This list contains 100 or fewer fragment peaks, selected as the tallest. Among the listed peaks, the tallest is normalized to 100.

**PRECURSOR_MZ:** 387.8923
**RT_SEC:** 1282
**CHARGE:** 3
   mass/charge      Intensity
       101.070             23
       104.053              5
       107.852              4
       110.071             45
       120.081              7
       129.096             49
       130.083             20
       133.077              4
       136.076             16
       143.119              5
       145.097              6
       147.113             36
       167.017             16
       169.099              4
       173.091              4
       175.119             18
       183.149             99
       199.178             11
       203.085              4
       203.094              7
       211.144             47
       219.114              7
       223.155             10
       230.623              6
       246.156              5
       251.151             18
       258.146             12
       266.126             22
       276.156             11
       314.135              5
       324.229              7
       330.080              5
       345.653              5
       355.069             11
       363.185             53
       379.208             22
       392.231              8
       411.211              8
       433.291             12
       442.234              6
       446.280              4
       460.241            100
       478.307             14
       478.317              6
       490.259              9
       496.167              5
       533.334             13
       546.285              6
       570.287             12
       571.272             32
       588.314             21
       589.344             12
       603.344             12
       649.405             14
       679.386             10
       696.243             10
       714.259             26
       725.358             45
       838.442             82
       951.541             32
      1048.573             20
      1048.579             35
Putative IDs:
#1 LPILHQPSEK | high, 99%
Modifications: none
Theoretical neutral mass: 1160.6554 Da
Precursor error: -0.2 ppm
Matched intensity: 64%
Order not fixed by the main ion series: H5-Q6
What each peak is: imm. Q 101.07, imm. H 110.07, y(1) 147.11, y(3)-H2O(2+) 173.09, a(2) 183.15, b(2) 211.14, LH-CO internal 223.16, y(4)(2+) 230.62, LH internal 251.15, y(2)-H2O 258.15, HQ internal 266.13, y(2) 276.16, PSE internal 314.14, b(3) 324.23, y(3) 363.19, LHQ internal 379.21, y(7)-NH3(2+) 411.21, y(4)-H2O 442.23, y(4) 460.24, y(5)-H2O 570.29, y(5)-NH3 571.27, PILHQ internal 589.34, y(6) 725.36, y(7) 838.44, y(9) 1048.58

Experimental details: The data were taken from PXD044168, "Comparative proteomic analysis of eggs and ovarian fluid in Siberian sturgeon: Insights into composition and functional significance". The sample comes from Acipenser baerii. The peptides come from proteins digested with trypsin. What were the spectra measured on? Orbitrap Exploris 480.